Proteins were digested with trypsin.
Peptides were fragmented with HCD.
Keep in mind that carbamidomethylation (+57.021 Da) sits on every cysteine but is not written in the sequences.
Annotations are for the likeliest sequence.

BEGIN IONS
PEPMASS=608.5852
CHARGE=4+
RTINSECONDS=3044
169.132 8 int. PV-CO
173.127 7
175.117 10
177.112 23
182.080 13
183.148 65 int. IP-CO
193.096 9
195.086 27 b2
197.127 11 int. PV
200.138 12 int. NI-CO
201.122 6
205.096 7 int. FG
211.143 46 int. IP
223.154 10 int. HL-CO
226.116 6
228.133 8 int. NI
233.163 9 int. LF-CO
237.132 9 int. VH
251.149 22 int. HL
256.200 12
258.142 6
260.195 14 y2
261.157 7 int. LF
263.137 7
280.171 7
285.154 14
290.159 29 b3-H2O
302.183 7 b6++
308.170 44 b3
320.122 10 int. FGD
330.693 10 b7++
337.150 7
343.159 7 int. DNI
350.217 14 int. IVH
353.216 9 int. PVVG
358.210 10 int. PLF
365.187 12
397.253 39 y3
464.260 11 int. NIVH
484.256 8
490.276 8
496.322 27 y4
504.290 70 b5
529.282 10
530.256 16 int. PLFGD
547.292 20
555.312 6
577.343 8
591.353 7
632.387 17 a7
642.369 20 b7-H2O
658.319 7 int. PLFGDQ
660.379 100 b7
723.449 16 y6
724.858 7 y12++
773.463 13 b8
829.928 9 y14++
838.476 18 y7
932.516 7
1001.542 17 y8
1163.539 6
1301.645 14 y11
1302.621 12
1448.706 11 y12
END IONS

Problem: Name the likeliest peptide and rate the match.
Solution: HGIPVVGIPLFGDQYDNIVHLK (confident, 99%)

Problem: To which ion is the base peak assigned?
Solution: m/z 660.379 is b7: the first 7 residues (HGIPVVG), charge 1+.

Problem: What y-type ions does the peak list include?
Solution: y2, y3, y4, y6, y7, y8, y11, y12 and y14.

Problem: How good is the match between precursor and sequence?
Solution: That is an error of +2.4 ppm, since the calculated m/z is 608.5838.